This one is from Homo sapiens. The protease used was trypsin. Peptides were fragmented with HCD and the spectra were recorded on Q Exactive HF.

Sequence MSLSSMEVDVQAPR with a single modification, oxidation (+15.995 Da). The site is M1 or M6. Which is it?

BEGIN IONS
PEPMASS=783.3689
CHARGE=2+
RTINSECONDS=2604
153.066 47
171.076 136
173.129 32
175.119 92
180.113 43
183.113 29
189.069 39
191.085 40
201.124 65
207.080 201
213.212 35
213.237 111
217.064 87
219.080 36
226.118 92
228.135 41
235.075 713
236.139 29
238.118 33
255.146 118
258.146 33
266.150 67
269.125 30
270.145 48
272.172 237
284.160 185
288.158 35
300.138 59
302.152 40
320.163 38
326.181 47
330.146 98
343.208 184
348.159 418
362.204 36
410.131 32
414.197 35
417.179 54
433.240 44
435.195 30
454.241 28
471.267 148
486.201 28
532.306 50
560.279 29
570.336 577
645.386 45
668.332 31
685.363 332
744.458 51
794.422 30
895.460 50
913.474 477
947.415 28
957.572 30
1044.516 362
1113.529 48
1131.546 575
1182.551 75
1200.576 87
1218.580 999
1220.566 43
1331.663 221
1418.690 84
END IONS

Answer: M1 (M[+15.9949]SLSSMEVDVQAPR). Modification at M1 explains b2 at 235.075, y10 at 1131.546 and y11 at 1218.580; modification at M6 does not.

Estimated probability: 0.99
What each peak is: b2-64 171.076, SL-28 internal 173.129, y1 175.119, SL-18 internal 183.113, SM-28 internal 191.085, SL internal 201.124, a2 207.080, b2-18 217.064, SM internal 219.080, VQ internal 228.135, b2 235.075, y2-17 255.146, SLS-18 internal 270.145, y2 272.172, b3-64 284.160, SLS internal 288.158, a3 320.163, y3-17 326.181, b3-18 330.146, y3 343.208, b3 348.159, DVQA internal 414.197, b4-18 417.179, b4 435.195, y4-17 454.241, y4 471.267, y5 570.336, y6-17 668.332, y6 685.363, y8-18 895.460, y8 913.474, y9 1044.516, y10-18 1113.529, y10 1131.546, y11-18 1200.576, y11 1218.580, y12 1331.663, y13 1418.690